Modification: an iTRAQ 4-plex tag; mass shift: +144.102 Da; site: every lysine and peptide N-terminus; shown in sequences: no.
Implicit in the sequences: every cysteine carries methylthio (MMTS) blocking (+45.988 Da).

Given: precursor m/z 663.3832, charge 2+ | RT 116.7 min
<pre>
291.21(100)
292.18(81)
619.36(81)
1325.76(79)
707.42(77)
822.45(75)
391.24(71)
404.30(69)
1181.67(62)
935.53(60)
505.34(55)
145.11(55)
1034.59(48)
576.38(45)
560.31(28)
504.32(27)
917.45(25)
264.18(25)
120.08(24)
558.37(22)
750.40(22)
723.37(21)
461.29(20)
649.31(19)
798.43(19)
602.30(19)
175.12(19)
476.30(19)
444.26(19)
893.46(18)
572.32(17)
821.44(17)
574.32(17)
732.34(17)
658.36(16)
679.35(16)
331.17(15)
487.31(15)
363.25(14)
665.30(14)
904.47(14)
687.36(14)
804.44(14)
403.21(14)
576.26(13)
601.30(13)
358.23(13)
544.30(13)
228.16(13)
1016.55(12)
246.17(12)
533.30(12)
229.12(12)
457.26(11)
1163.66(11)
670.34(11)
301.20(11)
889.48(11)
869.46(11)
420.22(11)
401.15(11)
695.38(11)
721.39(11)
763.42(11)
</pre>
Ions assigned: y1 at 291.21 | y2 at 404.30 | y3 at 505.34 | y4 at 576.38 | y5 at 707.42 | y6 at 822.45 | y7 at 935.53 | y8 at 1034.59 | b1 at 292.18 | b2 at 391.24 | b3 at 504.32 | b4 at 619.36 | b5 at 750.40 | b6 at 821.44 | y4-H2O at 558.37 | y6-H2O at 804.44 | y6-NH3++ at 403.21 | b7-H2O at 904.47 | a1 at 264.18 | a2 at 363.25 | p at 1325.76 | internal ID at 229.12 | imm F at 120.08
Assignment: FVIDMATLK, probability 99%
Calculated mass: 1324.7668 Da
Precursor mass error: -11.3 ppm
Explained intensity: 60%
Backbone bonds with an ion: 8 of 8
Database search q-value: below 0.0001
Precursor neutral mass: 1324.752 Da
Residues the ladder does not order: none

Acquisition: Organism: Acidithiobacillus ferrooxidans ATCC 53993. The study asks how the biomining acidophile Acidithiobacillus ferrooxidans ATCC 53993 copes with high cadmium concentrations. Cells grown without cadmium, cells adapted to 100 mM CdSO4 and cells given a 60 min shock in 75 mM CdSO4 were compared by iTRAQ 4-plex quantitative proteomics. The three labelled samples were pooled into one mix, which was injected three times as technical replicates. Recorded for this sample: strain: ATCC 53993; material: cells; itraq mix: control (114), adapted to 100 mM CdSO4 (115), 60 min shock in 75 mM CdSO4 (116). Digestion enzyme: trypsin. MS instrument: TripleTOF 5600.